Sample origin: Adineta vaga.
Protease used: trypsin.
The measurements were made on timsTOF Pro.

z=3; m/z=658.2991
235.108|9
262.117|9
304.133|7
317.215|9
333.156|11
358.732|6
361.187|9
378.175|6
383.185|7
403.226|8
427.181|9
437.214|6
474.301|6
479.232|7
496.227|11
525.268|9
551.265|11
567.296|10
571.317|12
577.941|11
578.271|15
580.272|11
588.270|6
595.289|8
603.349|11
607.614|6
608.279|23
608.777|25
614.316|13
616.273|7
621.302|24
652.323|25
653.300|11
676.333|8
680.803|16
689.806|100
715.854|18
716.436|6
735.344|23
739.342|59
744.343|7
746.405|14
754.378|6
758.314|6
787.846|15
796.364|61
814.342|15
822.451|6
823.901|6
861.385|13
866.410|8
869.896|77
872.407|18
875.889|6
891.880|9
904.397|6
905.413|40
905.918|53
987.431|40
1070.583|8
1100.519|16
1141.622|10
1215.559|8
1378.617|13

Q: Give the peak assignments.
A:
y(3) +IDR 403.226
y(5) +SM 621.302
y(6) +N 735.344
y(7) +H 872.407
y(8) +D 987.431
y(9) +L 1100.519
y(10) +D 1215.559
y(10)²⁺ 608.279
y(11) +Y 1378.617
y(11)²⁺ 689.806
y(12)²⁺ +V 739.342
y(13)²⁺ +N 796.364
y(14)²⁺ +F 869.896
y(14)³⁺ 580.272
y(15)²⁺ +A 905.413
b(2) +YA 235.108
b(4) +FN 496.227
b(5) +V 595.289
y(11)-H2O²⁺ 680.803
y(13)-NH3²⁺ 787.846
y(14)-NH3²⁺ 861.385
b(5)-NH3 578.271
a(5) 567.296
int. FN 262.117
int. AFN 333.156
int. FNV 361.187
y(10)²⁺ 13C 608.777
y(15)²⁺ 13C 905.918

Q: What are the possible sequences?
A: YAFNVYDLDHNSMIDR (99%)